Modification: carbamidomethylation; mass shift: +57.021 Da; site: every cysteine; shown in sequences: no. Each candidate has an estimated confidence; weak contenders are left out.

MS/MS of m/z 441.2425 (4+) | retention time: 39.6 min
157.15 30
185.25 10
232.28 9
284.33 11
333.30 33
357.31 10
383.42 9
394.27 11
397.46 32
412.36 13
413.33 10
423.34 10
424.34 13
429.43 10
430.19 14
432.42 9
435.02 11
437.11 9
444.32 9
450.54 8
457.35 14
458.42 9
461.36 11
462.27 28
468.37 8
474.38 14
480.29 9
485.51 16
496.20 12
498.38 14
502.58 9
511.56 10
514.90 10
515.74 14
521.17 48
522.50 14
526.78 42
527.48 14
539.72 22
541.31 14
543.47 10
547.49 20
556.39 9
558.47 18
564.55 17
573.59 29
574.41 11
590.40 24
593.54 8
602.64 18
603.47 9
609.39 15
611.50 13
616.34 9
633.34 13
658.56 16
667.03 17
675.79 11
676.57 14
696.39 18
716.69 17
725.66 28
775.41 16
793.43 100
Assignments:
- a(2)+ or y(1)-H2O+, 157.15
- b(2)+, 185.25
- y(2)+, 232.28
- y(3)+, 333.30
- y(7)++, 397.46
- b(4)+, 412.36
- y(4)-H2O+, 444.32
- y(8)++, 461.36
- y(4)+, 462.27
- b(9)++, 485.51
- y(14)+++, 526.78
- b(5)+, 541.31
- y(10)++, 547.49
- y(5)+, 609.39
- y(11)++, 611.50
- y(12)++, 675.79
- y(6)+, 696.39
- y(13)++, 725.66
- y(7)-H2O+, 775.41
- y(7)+, 793.43
Candidate peptides:
1. AIKVEQATKPSFETGR: 99%
Mods: none
Calculated mass: 1760.9421 Da
Mass error: -0.7 ppm
Share of listed intensity explained: 44%
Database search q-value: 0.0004
Protein: RNA-binding motif protein, X chromosome isoform X1 (RBMX, A0A6J0UZ77)
Order not fixed by the main ion series: A1-I2, A7-T8, G15-R16

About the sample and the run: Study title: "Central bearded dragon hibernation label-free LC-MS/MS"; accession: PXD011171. Source organism: Pogona vitticeps. Proteins were proteolysed with trypsin. Mass spectrometer used: Orbitrap Fusion Lumos. Fragment m/z values are accurate only to about 0.5.